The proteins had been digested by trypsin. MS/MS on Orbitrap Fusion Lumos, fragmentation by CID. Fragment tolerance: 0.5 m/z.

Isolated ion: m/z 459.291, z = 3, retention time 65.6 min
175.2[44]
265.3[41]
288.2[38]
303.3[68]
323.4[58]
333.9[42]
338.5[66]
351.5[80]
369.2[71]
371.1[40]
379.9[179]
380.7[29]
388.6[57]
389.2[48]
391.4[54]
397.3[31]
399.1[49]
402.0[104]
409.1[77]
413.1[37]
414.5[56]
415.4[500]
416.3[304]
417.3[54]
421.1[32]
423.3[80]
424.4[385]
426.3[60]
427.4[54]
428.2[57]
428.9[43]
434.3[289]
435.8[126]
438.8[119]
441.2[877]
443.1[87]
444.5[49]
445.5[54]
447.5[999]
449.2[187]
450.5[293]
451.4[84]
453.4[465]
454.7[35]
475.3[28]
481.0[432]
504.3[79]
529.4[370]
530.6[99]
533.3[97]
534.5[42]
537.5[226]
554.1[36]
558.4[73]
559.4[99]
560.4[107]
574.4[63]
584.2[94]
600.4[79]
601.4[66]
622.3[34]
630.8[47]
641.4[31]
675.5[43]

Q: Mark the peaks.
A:
175.2	y1 +R
529.4	y4 +IIQ
600.4	y5 +A
351.5	y6²⁺ +T
402.0	y7²⁺ +T
475.3	b2 +[+304.2071]-GL
574.4	b3 +V
675.5	b4 +T
424.4	b6²⁺ +TA
481.0	b7²⁺ +I
537.5	b8²⁺ +I
379.9	b5-H2O²⁺
415.4	b6-H2O²⁺
447.5	a2
453.4	precursor-H2O³⁺
530.6	y4 M+1

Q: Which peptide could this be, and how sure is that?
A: [+304.2071]-GLVTTAIIQR (almost certain, 99%)

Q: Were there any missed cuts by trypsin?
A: It has none.

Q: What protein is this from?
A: Translation initiation factor IF-2, mitochondrial (MTIF2, P46199), residues 369 to 378.

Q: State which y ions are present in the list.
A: y1, y4, y5, y6 and y7.